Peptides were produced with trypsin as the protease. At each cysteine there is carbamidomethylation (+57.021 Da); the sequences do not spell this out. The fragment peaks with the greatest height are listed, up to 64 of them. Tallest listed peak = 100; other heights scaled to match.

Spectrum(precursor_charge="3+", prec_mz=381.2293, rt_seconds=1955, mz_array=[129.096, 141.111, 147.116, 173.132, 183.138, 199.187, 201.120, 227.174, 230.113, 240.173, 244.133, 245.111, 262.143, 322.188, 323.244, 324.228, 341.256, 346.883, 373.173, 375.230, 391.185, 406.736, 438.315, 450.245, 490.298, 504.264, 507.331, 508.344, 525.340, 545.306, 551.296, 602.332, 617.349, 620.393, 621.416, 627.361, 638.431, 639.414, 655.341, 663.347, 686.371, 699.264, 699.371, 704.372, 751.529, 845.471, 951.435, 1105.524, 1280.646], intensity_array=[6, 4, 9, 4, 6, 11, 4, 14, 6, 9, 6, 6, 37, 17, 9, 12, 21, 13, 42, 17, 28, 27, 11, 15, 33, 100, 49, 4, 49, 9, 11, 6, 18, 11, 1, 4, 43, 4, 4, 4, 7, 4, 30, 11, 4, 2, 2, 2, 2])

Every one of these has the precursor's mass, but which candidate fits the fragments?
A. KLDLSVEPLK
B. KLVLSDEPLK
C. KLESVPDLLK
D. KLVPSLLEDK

Option D, KLVPSLLEDK. How many b and y ions does each candidate match? 1 for A, 2 for B, 1 for C and 11 for D.

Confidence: 99%
Fragment assignments: y1 = 147.116, internal LL = 227.174, y2-H2O = 244.133, y2-NH3 = 245.111, y2 = 262.143, b3-H2O = 323.244, b3-NH3 = 324.228, b3 = 341.256, y3-H2O = 373.173, precursor-H2O+++ = 375.230, y3 = 391.185, b4 = 438.315, y4 = 504.264, b5-H2O = 507.331, b5 = 525.340, y5 = 617.349, b6-H2O = 620.393, b6-NH3 = 621.416, b6 = 638.431, internal PSLLED = 655.341, y6-H2O = 686.371, y6 = 704.372, b7 = 751.529